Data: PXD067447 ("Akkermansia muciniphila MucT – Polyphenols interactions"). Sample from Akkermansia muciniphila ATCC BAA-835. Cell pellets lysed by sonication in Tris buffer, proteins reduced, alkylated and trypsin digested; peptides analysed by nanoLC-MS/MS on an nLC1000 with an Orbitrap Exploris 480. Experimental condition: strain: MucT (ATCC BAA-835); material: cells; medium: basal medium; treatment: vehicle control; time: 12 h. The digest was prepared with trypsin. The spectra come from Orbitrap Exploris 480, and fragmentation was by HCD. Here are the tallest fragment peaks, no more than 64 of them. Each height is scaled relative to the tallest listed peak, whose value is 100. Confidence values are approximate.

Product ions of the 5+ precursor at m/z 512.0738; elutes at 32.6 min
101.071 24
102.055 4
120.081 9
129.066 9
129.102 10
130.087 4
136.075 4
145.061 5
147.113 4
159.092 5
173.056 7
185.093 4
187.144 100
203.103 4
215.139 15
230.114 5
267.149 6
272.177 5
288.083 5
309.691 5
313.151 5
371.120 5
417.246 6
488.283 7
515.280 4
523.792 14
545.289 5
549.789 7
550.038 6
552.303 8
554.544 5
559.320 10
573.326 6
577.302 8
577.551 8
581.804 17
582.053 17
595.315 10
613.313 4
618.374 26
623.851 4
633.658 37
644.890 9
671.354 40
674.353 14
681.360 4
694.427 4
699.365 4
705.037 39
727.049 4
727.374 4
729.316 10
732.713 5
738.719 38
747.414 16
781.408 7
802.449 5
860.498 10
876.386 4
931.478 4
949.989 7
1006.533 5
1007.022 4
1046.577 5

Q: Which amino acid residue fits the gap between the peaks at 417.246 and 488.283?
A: The spacing of 71.037 matches alanine (A), whose residue mass is 71.037.

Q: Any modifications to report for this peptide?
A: Negative.

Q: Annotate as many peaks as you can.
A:
* 187.144 = a2
* 671.354 = y16^3
* 705.037 = y17^3
* 738.719 = y18^3
* 633.658 = y15^3
* 101.071 = internal GA-28
* 215.139 = b2
* 674.353 = y6
* 559.320 = y5
* 595.315 = y14^3
* 129.066 = internal GA
* 552.303 = y13^3
* 488.283 = y4
* 949.989 = y15^2
* 781.408 = y20^3
* 417.246 = y3
* 545.289 = b6
* 802.449 = y7
* 1006.533 = y16^2
* 230.114 = internal GAT
* 185.093 = internal TT-18
* 102.055 = immonium E
* 931.478 = y8
* 203.103 = internal TT
* 136.075 = immonium Y

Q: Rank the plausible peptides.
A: TIGATTLDEYRKYIEKDAALER (0.99)
Probably co-isolated: DGDTVWIEPFRAK (3+, m/z 511.93): y1 147.113, b2 173.056, b3 288.083, y5 618.374, y6 747.414, y7 860.498, y8 1046.577